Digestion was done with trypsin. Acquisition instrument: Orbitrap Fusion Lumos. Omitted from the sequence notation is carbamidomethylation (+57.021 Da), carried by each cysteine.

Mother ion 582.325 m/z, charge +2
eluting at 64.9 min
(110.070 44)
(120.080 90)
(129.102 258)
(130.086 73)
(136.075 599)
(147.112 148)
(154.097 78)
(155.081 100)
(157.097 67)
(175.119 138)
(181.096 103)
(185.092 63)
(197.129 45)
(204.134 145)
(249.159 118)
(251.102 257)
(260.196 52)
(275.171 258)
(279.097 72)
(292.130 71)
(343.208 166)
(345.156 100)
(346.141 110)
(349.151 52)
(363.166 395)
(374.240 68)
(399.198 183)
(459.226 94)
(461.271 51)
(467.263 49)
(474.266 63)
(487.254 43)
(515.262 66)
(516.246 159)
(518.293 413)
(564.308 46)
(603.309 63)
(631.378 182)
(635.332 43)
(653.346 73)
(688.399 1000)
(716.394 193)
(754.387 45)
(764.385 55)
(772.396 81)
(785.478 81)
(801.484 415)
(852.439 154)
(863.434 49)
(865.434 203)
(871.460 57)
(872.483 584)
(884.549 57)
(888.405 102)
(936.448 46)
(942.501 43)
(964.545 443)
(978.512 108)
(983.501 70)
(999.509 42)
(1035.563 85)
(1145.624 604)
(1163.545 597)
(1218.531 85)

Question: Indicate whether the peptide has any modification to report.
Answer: No, there is none to report.

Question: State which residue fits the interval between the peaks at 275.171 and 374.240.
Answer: The residue mass of valine (V) is 99.068, which matches the gap of 99.069.

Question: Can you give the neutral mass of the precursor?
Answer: Take the m/z, subtract 1.00728, multiply what remains by 2, and you get 1162.635 Da.

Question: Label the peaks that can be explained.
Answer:
147.11: y1 +K
204.13: y2 +G
275.17: y3 +A
374.24: y4 +V
461.27: y5 +S
518.29: y6 +G
631.38: y7 +I
688.40: y8 +G
801.48: y9 +L
964.55: y10 +Y
363.17: b3 +QAY
129.10: y1-18
130.09: y1-17
474.27: y10-17(2+)
345.16: b3-18
346.14: b3-17
459.23: b4-17
515.26: b5-18
516.25: b5-17
772.40: b8-18
871.46: b9-18
942.50: b10-18
136.08: Y immonium

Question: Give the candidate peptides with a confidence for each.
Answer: QAYLGIGSVAGK
Estimated confidence: 99%

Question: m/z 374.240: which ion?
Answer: m/z 374.240 = y4; the last 4 residues (VAGK), charge 1+.

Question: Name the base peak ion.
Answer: m/z 688.399 is assigned as y8, that is, the last 8 residues (GIGSVAGK), charge 1+.

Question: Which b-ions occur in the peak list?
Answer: b3.

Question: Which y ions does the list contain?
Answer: y1, y2, y3, y4, y5, y6, y7, y8, y9 and y10.